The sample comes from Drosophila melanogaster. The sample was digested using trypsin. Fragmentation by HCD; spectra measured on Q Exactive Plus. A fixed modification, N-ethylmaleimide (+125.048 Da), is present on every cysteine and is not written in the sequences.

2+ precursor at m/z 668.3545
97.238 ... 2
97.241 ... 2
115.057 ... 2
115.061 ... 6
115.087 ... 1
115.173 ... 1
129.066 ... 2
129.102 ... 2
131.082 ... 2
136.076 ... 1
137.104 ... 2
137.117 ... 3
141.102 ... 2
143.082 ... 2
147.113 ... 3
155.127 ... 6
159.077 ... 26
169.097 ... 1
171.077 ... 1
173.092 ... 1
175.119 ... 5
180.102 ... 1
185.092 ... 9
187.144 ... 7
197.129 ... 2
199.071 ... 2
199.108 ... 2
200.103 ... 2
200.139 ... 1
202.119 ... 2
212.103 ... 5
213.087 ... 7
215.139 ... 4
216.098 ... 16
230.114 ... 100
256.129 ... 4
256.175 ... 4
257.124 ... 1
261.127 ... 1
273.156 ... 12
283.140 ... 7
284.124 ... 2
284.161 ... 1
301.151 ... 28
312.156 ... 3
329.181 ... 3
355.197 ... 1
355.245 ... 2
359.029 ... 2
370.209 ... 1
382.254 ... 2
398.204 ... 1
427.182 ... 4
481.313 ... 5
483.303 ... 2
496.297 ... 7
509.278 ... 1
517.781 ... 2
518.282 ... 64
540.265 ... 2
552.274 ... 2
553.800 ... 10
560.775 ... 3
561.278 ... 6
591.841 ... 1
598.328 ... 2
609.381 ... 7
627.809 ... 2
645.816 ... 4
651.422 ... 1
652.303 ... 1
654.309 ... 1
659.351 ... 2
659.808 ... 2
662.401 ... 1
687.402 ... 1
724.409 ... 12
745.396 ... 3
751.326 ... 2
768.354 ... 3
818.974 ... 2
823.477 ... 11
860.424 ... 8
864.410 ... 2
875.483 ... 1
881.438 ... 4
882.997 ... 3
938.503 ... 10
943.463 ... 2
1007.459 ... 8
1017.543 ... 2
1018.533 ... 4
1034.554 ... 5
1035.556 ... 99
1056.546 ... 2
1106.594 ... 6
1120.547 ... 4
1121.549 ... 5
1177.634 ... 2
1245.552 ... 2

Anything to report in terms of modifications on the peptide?
Yes, this peptide has a heavy SILAC label on K13.

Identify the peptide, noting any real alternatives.
TGAAPDVDINNIK(+8)
Confidence in the match: 0.99

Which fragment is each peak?
| m/z | ion |
|---|---|
| 115.09 | int AA-28 |
| 129.07 | int GA |
| 131.08 | a2 |
| 137.12 | y1-18 |
| 141.10 | int AP-28 |
| 143.08 | int AA |
| 155.13 | y1 |
| 159.08 | b2 |
| 169.10 | int AP |
| 185.09 | int PD-28 |
| 200.10 | int GAA |
| 202.12 | a3 |
| 212.10 | b3-18 |
| 213.09 | int PD |
| 230.11 | b3 |
| 273.16 | a4 |
| 283.14 | b4-18 |
| 284.12 | int APD |
| 301.15 | b4 |
| 312.16 | int PDV |
| 370.21 | a5 |
| 382.25 | y3 |
| 398.20 | b5 |
| 427.18 | int PDVD |
| 496.30 | y4 |
| 509.28 | y9-18^2 |
| 518.28 | y9^2 |
| 540.27 | int PDVDI |
| 553.80 | y10^2 |
| 609.38 | y5 |
| 654.31 | int PDVDIN |
| 659.35 | precursor-18^2 |
| 724.41 | y6 |
| 823.48 | y7 |
| 938.50 | y8 |
| 1017.54 | y9-18 |
| 1018.53 | y9-17 |
| 1035.56 | y9 |
| 1106.59 | y10 |
| 1177.63 | y11 |